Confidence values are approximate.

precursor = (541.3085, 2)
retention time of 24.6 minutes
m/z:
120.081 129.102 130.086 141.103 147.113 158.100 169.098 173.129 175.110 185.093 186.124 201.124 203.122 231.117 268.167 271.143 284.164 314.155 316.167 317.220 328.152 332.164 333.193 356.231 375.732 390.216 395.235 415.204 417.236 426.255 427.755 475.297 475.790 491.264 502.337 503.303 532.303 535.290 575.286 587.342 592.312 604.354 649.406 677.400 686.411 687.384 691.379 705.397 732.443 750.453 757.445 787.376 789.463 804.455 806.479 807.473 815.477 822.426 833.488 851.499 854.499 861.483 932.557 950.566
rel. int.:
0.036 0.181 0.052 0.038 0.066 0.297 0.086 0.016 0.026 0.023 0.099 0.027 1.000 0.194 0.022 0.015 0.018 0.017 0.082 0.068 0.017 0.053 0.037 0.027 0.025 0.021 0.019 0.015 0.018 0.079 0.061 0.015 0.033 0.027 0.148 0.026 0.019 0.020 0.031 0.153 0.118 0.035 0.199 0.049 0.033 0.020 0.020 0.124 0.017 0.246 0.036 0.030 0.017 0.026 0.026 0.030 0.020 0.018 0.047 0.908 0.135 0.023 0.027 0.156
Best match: MVTTFK[+57.0215]GIK - high, 90%
Modified residues: carbamidomethylation on K6
Molecular formula: C49H84N12O13S
Calculated monoisotopic mass: 1080.6002 Da
Precursor error: +2.1 ppm
Explained intensity: 68%
Cleavages seen: 8 of 8
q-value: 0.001
Species: Mus musculus
Observed mass: 1080.602 Da
Annotation:
a(2): 203.12
y(7): 851.50
y(6): 750.45
y(5): 649.41
b(2): 231.12
y(1)-18: 129.10
y(8): 950.57
y(4): 502.34
y(7)^2: 426.26
y(3): 317.22
y(1): 147.11
b(3): 332.16
y(1)-17: 130.09
y(7)-18: 833.49
int FK[+57.0215]: 333.19
immonium F: 120.08
y(8)^2: 475.79
int K[+57.0215]GI: 356.23
y(8)-18: 932.56
int TFK[+57.0215]G: 491.26
int VT: 201.12
int FK[+57.0215]GI: 503.30
y(6)^2: 375.73
int FK[+57.0215]G: 390.22
int TTFK[+57.0215]: 535.29
precursor-18^2: 532.30
b(7): 822.43
y(6)-18: 732.44
b(3)-18: 314.16
int VT-28: 173.13
b(4)-18: 415.20

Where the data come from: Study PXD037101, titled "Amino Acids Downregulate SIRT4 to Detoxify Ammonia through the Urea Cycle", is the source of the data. The biological source of the sample is Mus musculus. Experimental condition: material: liver; extract: carbamyl-lysine peptide immunoenrichment. The enzyme used for digestion was trypsin. Recorded with HCD fragmentation (instrument: Orbitrap Fusion Lumos).